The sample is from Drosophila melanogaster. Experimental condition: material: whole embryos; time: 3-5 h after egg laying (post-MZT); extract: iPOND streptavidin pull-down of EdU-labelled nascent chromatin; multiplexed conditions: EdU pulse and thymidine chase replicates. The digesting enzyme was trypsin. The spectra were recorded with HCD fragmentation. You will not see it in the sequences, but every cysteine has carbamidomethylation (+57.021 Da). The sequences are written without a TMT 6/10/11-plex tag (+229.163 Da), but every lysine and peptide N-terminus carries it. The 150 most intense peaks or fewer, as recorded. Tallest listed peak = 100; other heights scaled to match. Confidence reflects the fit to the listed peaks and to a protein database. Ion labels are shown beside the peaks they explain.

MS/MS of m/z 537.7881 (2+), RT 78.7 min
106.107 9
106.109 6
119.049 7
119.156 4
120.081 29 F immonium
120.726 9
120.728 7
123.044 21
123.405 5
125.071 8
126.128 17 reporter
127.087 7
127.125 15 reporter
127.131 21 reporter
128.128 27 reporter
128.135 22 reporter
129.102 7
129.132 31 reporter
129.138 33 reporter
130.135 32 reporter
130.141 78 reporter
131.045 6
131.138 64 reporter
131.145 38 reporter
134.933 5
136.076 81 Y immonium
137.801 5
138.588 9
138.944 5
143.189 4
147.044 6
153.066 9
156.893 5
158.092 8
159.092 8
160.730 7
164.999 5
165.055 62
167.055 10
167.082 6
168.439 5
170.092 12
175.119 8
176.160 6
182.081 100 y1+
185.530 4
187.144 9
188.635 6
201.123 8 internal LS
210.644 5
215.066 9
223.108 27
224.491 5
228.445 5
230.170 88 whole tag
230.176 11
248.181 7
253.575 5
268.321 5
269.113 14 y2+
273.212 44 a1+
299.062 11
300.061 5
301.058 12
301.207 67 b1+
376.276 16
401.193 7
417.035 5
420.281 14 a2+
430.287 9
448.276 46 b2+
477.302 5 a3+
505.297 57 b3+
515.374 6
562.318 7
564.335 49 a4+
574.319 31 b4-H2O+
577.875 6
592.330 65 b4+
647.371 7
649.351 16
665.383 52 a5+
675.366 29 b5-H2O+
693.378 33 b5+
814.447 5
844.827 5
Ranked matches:
1) AFGSTLSY (secure)
Mods: only the fixed ones | Formula: C47[13C]4H76N9[15N]O15 | Matched intensity: 71% | Bonds covered: 7 of 7 | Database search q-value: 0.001 | Measured neutral mass: 1073.562 Da | Order not fixed by the main ion series: none